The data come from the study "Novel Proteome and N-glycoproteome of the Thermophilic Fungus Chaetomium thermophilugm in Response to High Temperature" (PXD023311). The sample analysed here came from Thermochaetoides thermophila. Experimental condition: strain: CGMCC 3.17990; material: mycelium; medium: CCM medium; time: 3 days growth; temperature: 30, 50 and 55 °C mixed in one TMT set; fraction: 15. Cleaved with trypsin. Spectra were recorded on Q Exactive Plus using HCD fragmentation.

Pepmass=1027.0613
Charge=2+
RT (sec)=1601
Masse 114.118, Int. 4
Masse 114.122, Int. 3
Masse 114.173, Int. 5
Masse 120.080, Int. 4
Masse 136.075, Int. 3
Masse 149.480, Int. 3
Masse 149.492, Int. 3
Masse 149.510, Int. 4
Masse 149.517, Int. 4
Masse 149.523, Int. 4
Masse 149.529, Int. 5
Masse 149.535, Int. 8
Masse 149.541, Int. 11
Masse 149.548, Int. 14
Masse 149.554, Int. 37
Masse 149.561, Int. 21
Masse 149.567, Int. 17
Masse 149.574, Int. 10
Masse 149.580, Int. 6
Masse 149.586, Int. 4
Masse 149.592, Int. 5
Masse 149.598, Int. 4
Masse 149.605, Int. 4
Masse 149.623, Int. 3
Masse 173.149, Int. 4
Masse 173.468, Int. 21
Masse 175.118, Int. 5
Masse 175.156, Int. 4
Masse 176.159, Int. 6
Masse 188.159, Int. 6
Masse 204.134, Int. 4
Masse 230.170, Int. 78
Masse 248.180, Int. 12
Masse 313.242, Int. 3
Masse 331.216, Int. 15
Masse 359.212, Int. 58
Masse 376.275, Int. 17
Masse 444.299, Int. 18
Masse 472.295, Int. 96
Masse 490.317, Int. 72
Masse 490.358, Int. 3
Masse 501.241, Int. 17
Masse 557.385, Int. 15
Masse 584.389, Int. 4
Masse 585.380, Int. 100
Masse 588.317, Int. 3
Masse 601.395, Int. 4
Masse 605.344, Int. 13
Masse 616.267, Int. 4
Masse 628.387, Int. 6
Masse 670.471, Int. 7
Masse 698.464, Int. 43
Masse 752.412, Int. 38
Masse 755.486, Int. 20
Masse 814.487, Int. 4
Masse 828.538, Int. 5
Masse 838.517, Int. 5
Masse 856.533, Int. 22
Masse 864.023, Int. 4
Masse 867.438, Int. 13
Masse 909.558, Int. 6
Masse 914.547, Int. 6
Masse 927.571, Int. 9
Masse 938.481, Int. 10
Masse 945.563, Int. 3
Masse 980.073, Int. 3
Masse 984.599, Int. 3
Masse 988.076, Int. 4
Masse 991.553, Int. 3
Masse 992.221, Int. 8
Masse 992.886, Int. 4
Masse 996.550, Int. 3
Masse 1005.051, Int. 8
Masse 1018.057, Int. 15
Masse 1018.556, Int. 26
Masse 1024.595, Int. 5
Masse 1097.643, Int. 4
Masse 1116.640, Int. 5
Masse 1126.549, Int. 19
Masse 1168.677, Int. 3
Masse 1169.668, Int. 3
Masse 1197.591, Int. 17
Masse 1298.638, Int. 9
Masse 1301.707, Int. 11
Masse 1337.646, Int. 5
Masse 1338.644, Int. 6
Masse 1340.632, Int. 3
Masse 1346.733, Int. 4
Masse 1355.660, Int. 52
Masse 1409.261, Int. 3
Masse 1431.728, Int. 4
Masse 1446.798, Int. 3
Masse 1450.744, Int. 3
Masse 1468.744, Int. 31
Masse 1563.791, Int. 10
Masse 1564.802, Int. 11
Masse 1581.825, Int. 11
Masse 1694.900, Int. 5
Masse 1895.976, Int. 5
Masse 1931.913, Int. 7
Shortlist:
1) (+229.16)-ELIIGTATSADFDNK(+229.16) [0.99]
Formula: C85[13C]8H151N19[15N]2O30
Calculated mass: 2052.1145 Da
Bonds covered: 13 of 14
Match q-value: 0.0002
Identified fragments: 120.08 [immonium F]; 230.17 [tag ion]; 331.22 [a1]; 359.21 [b1]; 376.28 [y1]; 444.30 [a2]; 472.30 [b2]; 490.32 [y2]; 557.39 [a3]; 585.38 [b3]; 588.32 [y3-NH3]; 605.34 [y3]; 670.47 [a4]; 698.46 [b4]; 752.41 [y4]; 755.49 [b5]; 828.54 [a6]; 838.52 [b6-H2O]; 856.53 [b6]; 867.44 [y5]; 909.56 [b7-H2O]; 927.57 [b7]; 938.48 [y6]; 1018.06 [parent-H2O²⁺]; 1018.56 [parent-NH3²⁺]; 1097.64 [b9-H2O]; 1126.55 [y8]; 1168.68 [b10-H2O]; 1197.59 [y9]; 1298.64 [y10]; 1301.71 [b11]; 1337.65 [y11-H2O]; 1338.64 [y11-NH3]; 1355.66 [y11]; 1450.74 [y12-H2O]; 1468.74 [y12]; 1564.80 [y13-NH3]; 1581.83 [y13]; 1694.90 [y14]